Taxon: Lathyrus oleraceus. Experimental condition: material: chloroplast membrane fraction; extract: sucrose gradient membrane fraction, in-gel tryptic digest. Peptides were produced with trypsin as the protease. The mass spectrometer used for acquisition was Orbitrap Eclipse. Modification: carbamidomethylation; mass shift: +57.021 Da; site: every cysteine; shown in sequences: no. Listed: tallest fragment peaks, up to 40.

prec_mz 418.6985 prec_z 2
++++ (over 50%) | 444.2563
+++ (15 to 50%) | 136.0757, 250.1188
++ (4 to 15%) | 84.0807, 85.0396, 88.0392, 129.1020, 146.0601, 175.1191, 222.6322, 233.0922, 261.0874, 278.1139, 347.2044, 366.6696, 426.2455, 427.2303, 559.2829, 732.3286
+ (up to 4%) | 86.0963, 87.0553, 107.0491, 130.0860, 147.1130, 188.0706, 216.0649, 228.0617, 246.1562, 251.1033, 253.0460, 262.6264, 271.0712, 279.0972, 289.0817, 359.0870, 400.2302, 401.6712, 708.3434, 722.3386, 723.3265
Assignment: NYDPTAR - secure
Monoisotopic mass: 835.3824 Da
Mass error: +0.0 ppm
Measured neutral mass: 835.382 Da
Order taken from the database: N1-Y2
Annotated peaks: 175.1191 [y1], 246.1562 [y2], 347.2044 [y3], 444.2563 [y4], 222.6322 [y4^2+], 559.2829 [y5], 278.1139 [b2], 426.2455 [y4-18], 427.2303 [y4-17], 261.0874 [b2-17], 87.0553 [a1], 250.1188 [a2], 251.1033 [YD-28 internal], 279.0972 [YD internal], 88.0392 [imm. D], 136.0757 [imm. Y]